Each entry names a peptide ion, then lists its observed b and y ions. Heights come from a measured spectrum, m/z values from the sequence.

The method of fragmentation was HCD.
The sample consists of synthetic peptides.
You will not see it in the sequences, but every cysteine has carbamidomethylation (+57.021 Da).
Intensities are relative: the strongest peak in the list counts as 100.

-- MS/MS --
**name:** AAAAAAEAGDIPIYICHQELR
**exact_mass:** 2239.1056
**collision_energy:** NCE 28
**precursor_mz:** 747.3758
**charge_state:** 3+
Product m/z,int,annotation
143.081,26,b2
175.119,7,y1
214.119,67,b3
285.156,53,b4
288.203,11,y2
356.193,36,b5
427.230,14,b6
545.304,6,y4
556.273,13,b7
559.774,10,y8++
616.316,3,y9++
627.310,6,b8
664.843,100,y10++
682.363,11,y5
721.385,29,y11++
778.898,5,y12++
799.358,2,b10
807.409,35,y13++
842.394,27,y6
842.927,30,y14++
848.412,4,b17++
907.449,26,y15++
912.442,4,b11
942.967,34,y16++
955.478,18,y7
978.486,17,y17++
1014.004,7,y18++
1049.523,4,y19++
1118.541,28,y8
1231.625,10,y9
1328.678,100,y10
1441.762,3,y11
1613.810,3,y13

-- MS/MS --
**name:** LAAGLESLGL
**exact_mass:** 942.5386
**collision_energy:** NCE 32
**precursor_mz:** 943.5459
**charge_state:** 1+
Product m/z,int,annotation
132.102,2,y1
185.128,17,b2
189.123,15,y2
256.166,11,b3
302.207,13,y3
313.187,100,b4
389.239,7,y4
426.271,53,b5
518.282,9,y5
555.314,33,b6
631.366,3,y6
642.346,44,b7
688.388,2,y7
755.430,11,b8
759.425,6,y8
812.451,9,b9
830.462,1,y9

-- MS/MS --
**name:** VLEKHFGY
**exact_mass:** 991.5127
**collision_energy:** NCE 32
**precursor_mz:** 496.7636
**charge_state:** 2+
Product m/z,int,annotation
182.081,44,y1
213.160,37,b2
239.103,25,y2
326.166,1,y5++
342.202,4,b3
377.716,2,b6++
386.171,10,y3
390.687,5,y6++
406.227,5,b7++
447.229,64,y7++
523.230,78,y4
607.356,6,b5
651.325,44,y5
754.425,6,b6
780.367,100,y6
811.446,10,b7
893.452,50,y7

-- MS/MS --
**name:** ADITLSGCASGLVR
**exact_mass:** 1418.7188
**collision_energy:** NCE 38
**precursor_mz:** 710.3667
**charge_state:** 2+
Product m/z,int,annotation
175.119,16,y1
187.071,7,b2
274.187,5,y2
300.155,12,b3
401.203,17,b4
444.293,5,y4
514.287,3,b5
531.325,10,y5
602.362,11,y6
762.393,11,y7
819.414,47,y8
906.446,100,y9
1019.530,33,y10
1120.578,22,y11

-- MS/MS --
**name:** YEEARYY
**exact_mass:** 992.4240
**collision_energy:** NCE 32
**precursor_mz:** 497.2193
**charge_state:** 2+
Product m/z,int,annotation
182.081,4,y1
293.113,17,b2
345.145,4,y2
422.156,1,b3
501.246,5,y3
572.283,33,y4
649.294,6,b5
701.325,100,y5
812.357,14,b6
830.368,59,y6

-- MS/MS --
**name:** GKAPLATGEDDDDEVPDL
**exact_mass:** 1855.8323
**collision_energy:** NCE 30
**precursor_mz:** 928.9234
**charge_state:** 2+
Product m/z,int,annotation
186.124,2,b2
247.129,9,y2
344.182,100,y3
443.250,3,y4
467.298,2,b5
538.335,3,b6
639.382,3,b7
707.802,2,b14++
757.336,1,b15++
825.446,2,b9
940.473,2,b10
1055.500,2,b11
1170.527,2,b12
1285.554,3,b13
1414.597,9,b14
1513.665,32,b15

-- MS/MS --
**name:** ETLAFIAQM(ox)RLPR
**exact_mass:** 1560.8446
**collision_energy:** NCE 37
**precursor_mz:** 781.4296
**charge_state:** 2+
Product m/z,int,annotation
175.119,81,y1
231.098,88,b2
272.172,81,y2
344.182,84,b3
385.256,44,y3
415.219,100,b4
541.357,25,y4
562.287,44,b5

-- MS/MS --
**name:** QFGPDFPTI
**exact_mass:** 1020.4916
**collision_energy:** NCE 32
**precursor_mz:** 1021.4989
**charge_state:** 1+
Product m/z,int,annotation
233.150,14,y2
276.134,13,b2
330.202,100,y3
333.156,9,b3
430.208,2,b4
477.271,24,y4
545.235,12,b5
689.350,15,y6
692.304,21,b6
746.372,11,y7
789.357,2,b7
890.404,3,b8